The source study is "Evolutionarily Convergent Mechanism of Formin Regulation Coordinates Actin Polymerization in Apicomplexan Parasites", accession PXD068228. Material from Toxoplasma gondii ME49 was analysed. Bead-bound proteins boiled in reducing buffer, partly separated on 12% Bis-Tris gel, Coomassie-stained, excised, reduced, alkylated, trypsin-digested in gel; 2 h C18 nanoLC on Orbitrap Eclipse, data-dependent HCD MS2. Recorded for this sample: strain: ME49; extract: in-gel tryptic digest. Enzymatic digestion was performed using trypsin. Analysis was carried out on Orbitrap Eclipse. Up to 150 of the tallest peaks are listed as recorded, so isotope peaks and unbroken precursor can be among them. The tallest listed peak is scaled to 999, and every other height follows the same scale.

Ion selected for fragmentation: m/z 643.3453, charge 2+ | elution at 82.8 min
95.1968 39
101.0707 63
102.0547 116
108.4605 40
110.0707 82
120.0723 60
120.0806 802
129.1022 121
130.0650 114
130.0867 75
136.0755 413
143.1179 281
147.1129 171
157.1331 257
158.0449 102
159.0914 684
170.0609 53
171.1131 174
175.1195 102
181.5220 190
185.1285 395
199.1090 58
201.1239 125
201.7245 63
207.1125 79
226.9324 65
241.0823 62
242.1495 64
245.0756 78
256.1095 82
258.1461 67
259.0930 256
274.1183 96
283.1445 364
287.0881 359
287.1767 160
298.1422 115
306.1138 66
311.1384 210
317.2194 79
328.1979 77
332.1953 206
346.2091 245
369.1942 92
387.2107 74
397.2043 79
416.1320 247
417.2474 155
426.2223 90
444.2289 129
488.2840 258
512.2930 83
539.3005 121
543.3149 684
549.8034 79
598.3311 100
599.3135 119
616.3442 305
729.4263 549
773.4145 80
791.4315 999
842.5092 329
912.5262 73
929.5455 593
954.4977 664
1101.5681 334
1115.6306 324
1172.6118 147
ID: LAFYFTPEAVK
Confidence in the match: 99%
Also possible: none found
Formula: C64H92N12O16; Calculated monoisotopic mass: 1284.6754 Da; Explained intensity: 41%; Protein's organism: Toxoplasma gondii; Neutral mass: 1284.676 Da
What each peak is: 102.0547 (E immonium); 120.0806 (F immonium); 129.1022 (y1-H2O); 130.0867 (y1-NH3); 136.0755 (Y immonium); 147.1129 (y1); 157.1331 (a2); 185.1285 (b2); 298.1422 (internal PEA); 317.2194 (y3); 332.1953 (b3); 387.2107 (y7-H2O++); 543.3149 (y5); 773.4145 (y7-H2O); 791.4315 (y7); 954.4977 (y8); 1101.5681 (y9); 1172.6118 (y10)